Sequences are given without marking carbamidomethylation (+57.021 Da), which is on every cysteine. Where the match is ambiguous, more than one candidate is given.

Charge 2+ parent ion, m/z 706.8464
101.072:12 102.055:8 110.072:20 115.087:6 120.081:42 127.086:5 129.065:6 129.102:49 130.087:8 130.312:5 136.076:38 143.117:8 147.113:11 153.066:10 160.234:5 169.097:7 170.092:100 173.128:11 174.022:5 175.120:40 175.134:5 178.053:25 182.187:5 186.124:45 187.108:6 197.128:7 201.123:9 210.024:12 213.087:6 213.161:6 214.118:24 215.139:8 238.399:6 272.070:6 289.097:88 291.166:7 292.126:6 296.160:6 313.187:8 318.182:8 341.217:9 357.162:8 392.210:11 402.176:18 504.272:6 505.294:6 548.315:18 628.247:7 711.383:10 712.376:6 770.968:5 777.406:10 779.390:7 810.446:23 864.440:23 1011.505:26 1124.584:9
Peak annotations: {"147.11": "y1 +K", "291.17": "y3 +SG", "392.21": "y4 +T", "505.29": "y5 +I", "777.41": "y8 +GTN", "864.44": "y9 +S", "1011.51": "y10 +F", "1124.58": "y11 +L", "289.10": "b2 +[Carbamyl]-NM", "402.18": "b3 +L", "129.10": "y1-H2O", "130.09": "y1-NH3", "186.12": "y2-H2O", "187.11": "y2-NH3", "272.07": "b2-NH3", "292.13": "FSG internal", "120.08": "Imm-F"}
Best candidate: [Carbamyl]-NMLFSGTNITSGK
Conf.: firm, 99%
Not ruled out: nothing close
Formula: C59H97N17O21S
Calculated mass: 1411.6766 Da
Matched intensity: 42%
Protein's organism: Homo sapiens
Order taken from the database: N1-M2, G6-N8, S11-G12

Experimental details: The biological material was derived from Homo sapiens. Sample details: material: colon tissue; method: LC-MS/MS, Q Exactive HF. Proteolysis was carried out with trypsin. Tandem mass spectra were obtained by HCD.